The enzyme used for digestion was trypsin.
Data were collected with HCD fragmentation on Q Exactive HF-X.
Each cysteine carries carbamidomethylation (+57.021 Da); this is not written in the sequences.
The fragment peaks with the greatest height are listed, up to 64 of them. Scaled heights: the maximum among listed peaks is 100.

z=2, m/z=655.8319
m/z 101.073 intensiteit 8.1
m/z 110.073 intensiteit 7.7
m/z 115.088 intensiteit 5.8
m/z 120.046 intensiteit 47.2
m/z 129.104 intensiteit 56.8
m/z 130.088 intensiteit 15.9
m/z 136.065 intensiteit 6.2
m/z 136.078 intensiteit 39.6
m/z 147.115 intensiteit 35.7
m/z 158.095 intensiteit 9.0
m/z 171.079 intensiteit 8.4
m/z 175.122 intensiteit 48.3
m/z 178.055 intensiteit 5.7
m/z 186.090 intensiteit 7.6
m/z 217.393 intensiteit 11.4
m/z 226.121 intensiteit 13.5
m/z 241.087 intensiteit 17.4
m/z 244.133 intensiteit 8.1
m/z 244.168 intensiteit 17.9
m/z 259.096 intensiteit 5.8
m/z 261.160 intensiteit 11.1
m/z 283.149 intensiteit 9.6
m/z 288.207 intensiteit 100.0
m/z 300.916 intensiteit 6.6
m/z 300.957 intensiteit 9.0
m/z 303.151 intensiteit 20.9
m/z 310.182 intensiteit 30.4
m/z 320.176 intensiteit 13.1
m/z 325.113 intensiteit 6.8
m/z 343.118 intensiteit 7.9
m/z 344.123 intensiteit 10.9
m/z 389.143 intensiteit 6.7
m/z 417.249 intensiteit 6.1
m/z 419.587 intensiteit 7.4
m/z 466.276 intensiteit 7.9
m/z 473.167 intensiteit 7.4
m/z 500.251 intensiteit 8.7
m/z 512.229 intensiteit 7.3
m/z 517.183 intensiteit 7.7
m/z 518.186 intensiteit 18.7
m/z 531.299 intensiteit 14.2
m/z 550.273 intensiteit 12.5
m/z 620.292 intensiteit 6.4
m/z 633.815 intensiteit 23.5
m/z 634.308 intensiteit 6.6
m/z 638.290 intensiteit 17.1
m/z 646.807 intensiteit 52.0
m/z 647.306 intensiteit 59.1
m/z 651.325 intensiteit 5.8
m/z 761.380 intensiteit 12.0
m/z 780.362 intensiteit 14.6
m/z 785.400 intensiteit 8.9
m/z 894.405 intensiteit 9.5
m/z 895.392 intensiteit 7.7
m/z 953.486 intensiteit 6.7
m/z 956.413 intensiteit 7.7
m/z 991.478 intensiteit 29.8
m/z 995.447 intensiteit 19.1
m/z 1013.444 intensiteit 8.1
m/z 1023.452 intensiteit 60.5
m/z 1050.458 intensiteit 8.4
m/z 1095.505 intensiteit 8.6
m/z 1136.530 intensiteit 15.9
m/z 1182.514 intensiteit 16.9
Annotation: 288.207 y2; 1023.452 b8; 647.306 precursor-NH3^2+; 175.122 y1; 136.078 imm. Y; 991.478 y8; 303.151 b2-NH3; 1136.530 b9; 780.362 b6; 531.299 y4; 320.176 b2; 550.273 b4; 761.380 y6; 894.405 b7; 158.095 y1-NH3; 512.229 b8^2+; 417.249 y3; 651.325 b5
Call: YRTETENELR (99%)
PTMs: none; Formula: C54H87N17O21; Monoisotopic mass: 1309.6262 Da; Share of listed intensity explained: 43%; Cleavages seen: 7 of 9; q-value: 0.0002; From protein: Ribonuclease Y (rny, A0A1D2LR56); Protein positions: 69-78; Species: Brochothrix thermosphacta